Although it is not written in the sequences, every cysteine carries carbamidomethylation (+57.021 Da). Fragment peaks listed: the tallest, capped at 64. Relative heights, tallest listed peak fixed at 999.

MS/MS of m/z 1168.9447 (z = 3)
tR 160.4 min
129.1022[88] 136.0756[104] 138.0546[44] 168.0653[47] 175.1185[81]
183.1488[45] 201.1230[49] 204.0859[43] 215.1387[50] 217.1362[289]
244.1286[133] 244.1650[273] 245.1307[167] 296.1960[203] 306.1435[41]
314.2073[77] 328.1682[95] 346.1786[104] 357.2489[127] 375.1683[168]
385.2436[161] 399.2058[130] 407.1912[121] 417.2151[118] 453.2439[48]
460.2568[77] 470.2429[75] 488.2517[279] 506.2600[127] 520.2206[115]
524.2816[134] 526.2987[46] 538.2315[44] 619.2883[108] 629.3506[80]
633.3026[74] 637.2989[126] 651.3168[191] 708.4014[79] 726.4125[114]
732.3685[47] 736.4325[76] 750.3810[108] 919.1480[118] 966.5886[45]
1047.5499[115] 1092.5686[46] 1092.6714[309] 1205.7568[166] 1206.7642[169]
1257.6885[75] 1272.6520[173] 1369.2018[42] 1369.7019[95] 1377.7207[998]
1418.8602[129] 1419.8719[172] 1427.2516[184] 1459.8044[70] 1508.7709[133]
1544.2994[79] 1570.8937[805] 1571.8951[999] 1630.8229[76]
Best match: MITAAYVPLPTYHNLFPDSMTATQLLVPSRR isolated at M+1 (90%)
PTMs: none | Elemental formula: C159H251N41O44S2 | Monoisotopic mass: 3502.8105 Da | Backbone bonds with an ion: 9 of 30 | Source protein: RNA-binding protein 39 (RBM39, Q14498) | Location: 500-530 | Organism: Homo sapiens | Measured neutral mass: 3503.812 Da (M+1 peak) | Residues whose order the peaks leave open: M1-I2, P8-L9, P10-D18, S19-R30
Explained peaks: [(136.0756, "immonium Y"), (175.1185, "y1"), (217.1362, "a2"), (244.1286, "TAA internal"), (245.1307, "b2"), (306.1435, "AAY internal"), (328.1682, "b3-H2O"), (346.1786, "b3"), (399.2058, "b4-H2O"), (407.1912, "TAAY internal"), (417.2151, "b4"), (460.2568, "a5"), (470.2429, "b5-H2O"), (488.2517, "b5"), (633.3026, "b6-H2O"), (651.3168, "b6"), (732.3685, "b7-H2O"), (750.3810, "b7"), (1272.6520, "y22 2+"), (1369.2018, "y24-NH3 2+"), (1369.7019, "y24-NH3 2+ 13C"), (1377.7207, "y24 2+"), (1427.2516, "y25 2+"), (1459.8044, "y13"), (1508.7709, "y26 2+"), (1544.2994, "y27 2+")]

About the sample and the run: Species sampled: Homo sapiens. Protein cleavage by trypsin. Precursor fragmentation: HCD.